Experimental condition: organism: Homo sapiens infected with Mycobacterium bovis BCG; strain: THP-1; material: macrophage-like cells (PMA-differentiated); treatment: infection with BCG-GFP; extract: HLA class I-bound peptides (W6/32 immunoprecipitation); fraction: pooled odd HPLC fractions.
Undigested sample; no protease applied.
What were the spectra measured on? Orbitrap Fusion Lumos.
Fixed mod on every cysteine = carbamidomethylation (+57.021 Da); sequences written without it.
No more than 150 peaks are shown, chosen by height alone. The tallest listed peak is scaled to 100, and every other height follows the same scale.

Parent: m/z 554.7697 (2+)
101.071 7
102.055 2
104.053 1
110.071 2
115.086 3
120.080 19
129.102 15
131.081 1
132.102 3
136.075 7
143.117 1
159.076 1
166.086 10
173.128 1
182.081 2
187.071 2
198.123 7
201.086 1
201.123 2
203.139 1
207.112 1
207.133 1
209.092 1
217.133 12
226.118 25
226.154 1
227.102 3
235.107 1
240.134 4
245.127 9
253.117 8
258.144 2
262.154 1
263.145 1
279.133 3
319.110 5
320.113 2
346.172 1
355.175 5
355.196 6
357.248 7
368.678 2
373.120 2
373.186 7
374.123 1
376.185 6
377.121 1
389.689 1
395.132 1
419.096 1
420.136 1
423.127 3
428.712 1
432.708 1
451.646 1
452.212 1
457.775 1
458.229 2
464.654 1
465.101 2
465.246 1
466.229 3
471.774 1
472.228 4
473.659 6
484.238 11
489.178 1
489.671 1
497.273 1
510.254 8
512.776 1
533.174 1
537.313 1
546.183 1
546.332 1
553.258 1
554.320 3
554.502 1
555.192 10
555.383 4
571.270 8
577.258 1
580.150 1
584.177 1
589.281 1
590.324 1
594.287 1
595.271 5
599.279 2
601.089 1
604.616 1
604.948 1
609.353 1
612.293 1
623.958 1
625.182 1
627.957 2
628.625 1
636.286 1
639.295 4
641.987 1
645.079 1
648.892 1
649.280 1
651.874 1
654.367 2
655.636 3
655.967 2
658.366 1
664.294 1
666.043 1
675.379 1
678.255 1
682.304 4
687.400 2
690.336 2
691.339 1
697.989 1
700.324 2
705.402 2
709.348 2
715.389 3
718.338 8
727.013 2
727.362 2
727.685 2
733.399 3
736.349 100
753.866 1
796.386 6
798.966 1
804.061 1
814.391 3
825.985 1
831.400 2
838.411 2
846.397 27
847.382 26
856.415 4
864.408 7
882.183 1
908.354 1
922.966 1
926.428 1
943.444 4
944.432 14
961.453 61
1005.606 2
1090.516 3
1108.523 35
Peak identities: 166.086 (y1), 253.117 (y2), 510.254 (y4), 639.295 (y5), 736.349 (y6), 368.678 (y6^2), 864.408 (y7), 432.708 (y7^2), 961.453 (y8), 245.127 (b2), 373.186 (b3), 599.279 (b5), 856.415 (b7), 428.712 (b7^2), 943.444 (b8), 472.228 (b8^2), 235.107 (y2-H2O), 718.338 (y6-H2O), 846.397 (y7-H2O), 847.382 (y7-NH3), 944.432 (y8-NH3), 355.175 (b3-H2O), 838.411 (b7-H2O), 926.428 (b8-NH3), 217.133 (a2), 1108.523 (precursor), 198.123 (internal PQ-CO), 209.092 (internal PE-H2O), 226.118 (internal PQ), 227.102 (internal PE), 240.134 (internal EK-H2O), 258.144 (internal EK), 355.196 (internal PEK), 452.212 (internal PQPE), 484.238 (internal PEKE), 571.270 (internal PEKES), 709.348 (internal PQPEKE), 101.071 (imm Q), 102.055 (imm E), 120.080 (imm F)
First choice: FPQPEKESF (confident, 99%)
Modified residues: none
Molecular formula: C52H73N11O16
Calculated mass: 1107.5237 Da
Intensity explained: 68%
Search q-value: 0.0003